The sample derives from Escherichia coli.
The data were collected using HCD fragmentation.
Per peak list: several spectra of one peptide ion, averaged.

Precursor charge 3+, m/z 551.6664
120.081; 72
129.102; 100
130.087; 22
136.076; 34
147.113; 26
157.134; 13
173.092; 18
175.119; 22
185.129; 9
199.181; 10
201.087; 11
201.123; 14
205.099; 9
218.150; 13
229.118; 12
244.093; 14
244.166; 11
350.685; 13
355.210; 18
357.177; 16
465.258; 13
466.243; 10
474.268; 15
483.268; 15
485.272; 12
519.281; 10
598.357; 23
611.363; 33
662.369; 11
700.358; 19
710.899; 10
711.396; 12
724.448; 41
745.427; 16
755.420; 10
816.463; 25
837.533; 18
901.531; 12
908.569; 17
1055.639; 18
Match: KQDIIFAILKQHAK (99%)
Molecular formula: C77H129N21O19; Intensity explained: 72%; Cleavages seen: 10 of 13; Organism: Escherichia coli; Order not shown by the fragments: K1-I4
Identified fragments: 120.081 = b_2-18^2; 129.102 = y_1-18; 130.087 = y_1-17; 147.113 = y_1; 157.134 = internal AI-28; 185.129 = internal AI; 201.123 = y_2-17; 218.150 = y_2; 229.118 = internal DI; 244.093 = internal QD; 355.210 = y_3; 357.177 = internal QDI; 465.258 = y_4-18; 466.243 = y_4-17; 483.268 = y_4; 485.272 = b_4; 598.357 = b_5; 611.363 = y_5; 724.448 = y_6; 745.427 = b_6; 816.463 = b_7; 837.533 = y_7; 908.569 = y_8; 1055.639 = y_9